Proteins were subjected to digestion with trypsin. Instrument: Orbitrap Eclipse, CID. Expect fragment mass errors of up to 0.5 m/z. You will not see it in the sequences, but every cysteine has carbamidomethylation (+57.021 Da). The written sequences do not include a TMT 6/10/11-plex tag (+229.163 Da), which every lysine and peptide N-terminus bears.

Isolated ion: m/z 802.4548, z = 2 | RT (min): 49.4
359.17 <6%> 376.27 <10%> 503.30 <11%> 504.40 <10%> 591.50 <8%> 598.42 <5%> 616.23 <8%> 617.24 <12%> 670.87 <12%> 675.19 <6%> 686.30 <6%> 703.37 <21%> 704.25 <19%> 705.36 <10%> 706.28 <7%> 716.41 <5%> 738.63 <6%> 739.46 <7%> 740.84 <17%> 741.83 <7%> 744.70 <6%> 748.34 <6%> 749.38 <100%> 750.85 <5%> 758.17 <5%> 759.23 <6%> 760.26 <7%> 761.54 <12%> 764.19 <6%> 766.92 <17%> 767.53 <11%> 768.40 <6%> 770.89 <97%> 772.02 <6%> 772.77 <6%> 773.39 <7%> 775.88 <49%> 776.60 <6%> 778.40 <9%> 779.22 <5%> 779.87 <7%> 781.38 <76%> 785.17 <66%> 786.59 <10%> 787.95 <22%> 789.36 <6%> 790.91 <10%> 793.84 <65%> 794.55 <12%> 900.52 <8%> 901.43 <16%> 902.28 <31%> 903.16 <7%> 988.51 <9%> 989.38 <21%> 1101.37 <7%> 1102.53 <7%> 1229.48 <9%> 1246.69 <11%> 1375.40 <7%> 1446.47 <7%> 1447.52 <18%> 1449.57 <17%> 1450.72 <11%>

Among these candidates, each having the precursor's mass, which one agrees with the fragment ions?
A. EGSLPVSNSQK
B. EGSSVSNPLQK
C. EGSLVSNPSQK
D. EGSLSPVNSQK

D (EGSLSPVNSQK). b and y ion matches: 9 for A, 7 for B, 8 for C and 11 for D.

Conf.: 99%
Marked peaks: 376.27: y1, 503.30: b3, 591.50: y3, 598.42: b4-H2O, 616.23: b4, 703.37: b5, 786.59: y5-H2O, 793.84: precursor-H2O++, 901.43: y6, 988.51: y7